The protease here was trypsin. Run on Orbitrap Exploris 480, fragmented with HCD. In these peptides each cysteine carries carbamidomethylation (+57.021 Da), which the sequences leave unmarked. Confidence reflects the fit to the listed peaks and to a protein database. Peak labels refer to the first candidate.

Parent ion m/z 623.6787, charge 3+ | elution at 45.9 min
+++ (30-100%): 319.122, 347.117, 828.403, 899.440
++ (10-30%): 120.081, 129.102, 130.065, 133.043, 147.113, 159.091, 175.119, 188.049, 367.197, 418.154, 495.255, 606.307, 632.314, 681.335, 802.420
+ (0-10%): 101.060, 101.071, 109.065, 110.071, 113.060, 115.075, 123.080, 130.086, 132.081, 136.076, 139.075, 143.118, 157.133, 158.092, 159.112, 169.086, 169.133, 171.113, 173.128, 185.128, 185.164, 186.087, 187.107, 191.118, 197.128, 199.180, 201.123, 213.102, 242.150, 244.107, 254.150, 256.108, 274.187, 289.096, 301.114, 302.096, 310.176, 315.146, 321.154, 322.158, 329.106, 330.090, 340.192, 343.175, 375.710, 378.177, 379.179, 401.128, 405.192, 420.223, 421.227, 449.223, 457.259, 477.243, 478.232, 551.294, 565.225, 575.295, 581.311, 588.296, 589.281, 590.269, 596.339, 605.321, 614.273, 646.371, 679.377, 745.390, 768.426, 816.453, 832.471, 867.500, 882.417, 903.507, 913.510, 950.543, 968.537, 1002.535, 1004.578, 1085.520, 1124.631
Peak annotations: 175.119 y1, 274.187 y2, 575.295 y4, 632.314 y5, 802.420 y7, 1002.535 y9, 596.339 b6, 768.426 b8, 867.500 b9, 968.537 b10, 1124.631 b12, 158.092 y1-NH3, 679.377 b7-H2O, 340.192 b7-H2O²⁺, 375.710 b8-H2O²⁺, 159.091 imm W
Sequence: KEAPGLTAVTVGLGWDVR 90%
Molecular formula: C84H137N23O25 | Monoisotopic mass: 1868.0156 Da | Cleavages seen: 10 of 17 | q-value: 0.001 | Specificity: one end was not made by the enzyme | Residues whose order the peaks leave open: K1-L6, T7-A8, W15-D16